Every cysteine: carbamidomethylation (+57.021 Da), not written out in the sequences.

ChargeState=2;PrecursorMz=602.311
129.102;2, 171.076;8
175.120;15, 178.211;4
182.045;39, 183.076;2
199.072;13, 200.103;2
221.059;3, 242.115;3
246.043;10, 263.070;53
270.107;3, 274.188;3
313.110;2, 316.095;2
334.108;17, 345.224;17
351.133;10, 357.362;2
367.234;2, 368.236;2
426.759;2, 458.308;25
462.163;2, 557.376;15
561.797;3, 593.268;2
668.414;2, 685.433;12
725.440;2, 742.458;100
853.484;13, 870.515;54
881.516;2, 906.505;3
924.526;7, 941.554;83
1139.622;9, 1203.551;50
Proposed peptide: DM(+15.99)AQGQVLAVR
Estimated probability: 99%
PTMs: oxidation on M2
Chemical formula: C49H86N16O17S
Bond coverage: 9 of 10
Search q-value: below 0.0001
Peak assignments:
y1 175.120
b2-CH4SO 199.072
int AQ 200.103
b2 263.070
b3-CH4SO 270.107
y2 274.188
b3-H2O 316.095
b3 334.108
y3 345.224
y4 458.308
b4 462.163
y5 557.376
y6-NH3 668.414
y6 685.433
y7 742.458
y8-NH3 853.484
y8 870.515
y9-NH3 924.526
y9 941.554

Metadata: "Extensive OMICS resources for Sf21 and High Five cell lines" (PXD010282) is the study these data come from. The study covers Spodoptera frugiperda and Trichoplusia ni. Experimental condition: strain: High Five; material: cells; extract: tryptic peptides, high pH reversed-phase prefractionated; method: MaxQuant Andromeda peak list, HCD FTMS. Protease used: trypsin. Peaks come from MaxQuant's processed lists, in which most multiply charged fragments are given as 1+.